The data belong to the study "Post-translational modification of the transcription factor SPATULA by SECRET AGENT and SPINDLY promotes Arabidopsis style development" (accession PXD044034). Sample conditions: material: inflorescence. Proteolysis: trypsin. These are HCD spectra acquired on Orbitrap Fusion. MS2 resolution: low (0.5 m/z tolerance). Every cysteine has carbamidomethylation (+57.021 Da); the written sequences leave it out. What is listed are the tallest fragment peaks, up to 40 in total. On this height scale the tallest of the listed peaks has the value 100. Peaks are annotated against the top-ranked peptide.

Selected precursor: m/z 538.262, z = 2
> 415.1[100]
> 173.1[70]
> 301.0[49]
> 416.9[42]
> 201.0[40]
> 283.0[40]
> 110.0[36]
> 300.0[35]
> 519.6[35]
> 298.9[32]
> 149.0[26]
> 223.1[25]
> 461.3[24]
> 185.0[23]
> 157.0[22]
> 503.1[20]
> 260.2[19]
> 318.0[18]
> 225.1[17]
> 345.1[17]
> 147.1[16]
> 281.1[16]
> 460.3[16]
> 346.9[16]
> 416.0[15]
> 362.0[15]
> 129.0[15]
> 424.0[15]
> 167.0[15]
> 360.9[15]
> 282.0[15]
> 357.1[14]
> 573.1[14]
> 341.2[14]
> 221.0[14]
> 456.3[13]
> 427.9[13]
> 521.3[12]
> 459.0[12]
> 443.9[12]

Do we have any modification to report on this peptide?
No reportable modification.

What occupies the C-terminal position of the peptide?
Aspartate, D.

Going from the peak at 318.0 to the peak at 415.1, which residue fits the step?
Observed difference: 97.1. Matching residue: proline (P). Residue mass: 97.1.

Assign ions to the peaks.
221.0 -> y2 +SD | 318.0 -> y3 +P | 415.1 -> y4 +P | 345.1 -> y6++ +HH | 201.0 -> b2 +SL | 300.0 -> b3 +V | 173.1 -> a2 | 110.0 -> Imm-H | 416.0 -> y4 M+1

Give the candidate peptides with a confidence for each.
SLVSHHPPSD (good, 95%)

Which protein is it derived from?
Transcription factor SPATULA (SPT, Q9FUA4), residues 94 to 103 (not unique: other genes encoding it, 2).

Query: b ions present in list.
b2 and b3.

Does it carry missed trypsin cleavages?
There are none.

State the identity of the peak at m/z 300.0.
m/z 300.0 corresponds to b3, i.e. the first 3 residues (SLV), charge 1+.